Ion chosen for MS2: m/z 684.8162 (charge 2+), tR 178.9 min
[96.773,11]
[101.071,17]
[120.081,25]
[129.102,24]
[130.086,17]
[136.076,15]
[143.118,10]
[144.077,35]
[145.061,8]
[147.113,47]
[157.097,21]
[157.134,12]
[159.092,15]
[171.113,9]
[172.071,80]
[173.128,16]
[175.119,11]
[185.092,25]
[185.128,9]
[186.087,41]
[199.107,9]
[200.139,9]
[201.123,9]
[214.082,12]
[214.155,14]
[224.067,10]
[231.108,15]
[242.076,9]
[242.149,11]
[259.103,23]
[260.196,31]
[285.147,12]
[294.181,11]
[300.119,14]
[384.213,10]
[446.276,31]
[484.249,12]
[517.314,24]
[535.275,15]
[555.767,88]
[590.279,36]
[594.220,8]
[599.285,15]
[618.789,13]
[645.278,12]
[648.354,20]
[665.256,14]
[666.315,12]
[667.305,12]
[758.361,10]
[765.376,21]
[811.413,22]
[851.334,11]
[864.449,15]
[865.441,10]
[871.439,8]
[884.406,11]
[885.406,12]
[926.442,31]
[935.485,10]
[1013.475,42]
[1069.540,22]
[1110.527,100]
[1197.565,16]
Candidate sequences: {"(cam)-GGSPSDYMAWLK": "70%", "another sequence or form": "30%"}
Fragment assignments: 147.113 y1 | 260.196 y2 | 446.276 y3 | 517.314 y4 | 648.354 y5 | 811.413 y6 | 926.442 y7 | 1013.475 y8 | 1110.527 y9 | 555.767 y9++ | 1197.565 y10 | 599.285 y10++ | 172.071 b2 | 259.103 b3 | 129.102 y1-H2O | 130.086 y1-NH3 | 590.279 y10-H2O++ | 618.789 y11-H2O++ | 144.077 a2 | 231.108 a3 | 145.061 int(GS) | 157.097 int(SP-CO) | 185.092 int(SP) | 300.119 int(PSD) | 594.220 int(PSDYM) | 665.256 int(PSDYMA) | 136.076 imm. Y | 159.092 imm. W

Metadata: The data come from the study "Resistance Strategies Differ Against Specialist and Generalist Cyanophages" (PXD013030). Conditions of this sample: organism: Synechococcus; treatment: cyanophage infection. Peptides were produced with trypsin as the protease. MS2 spectra: HCD, acquired on Q Exactive.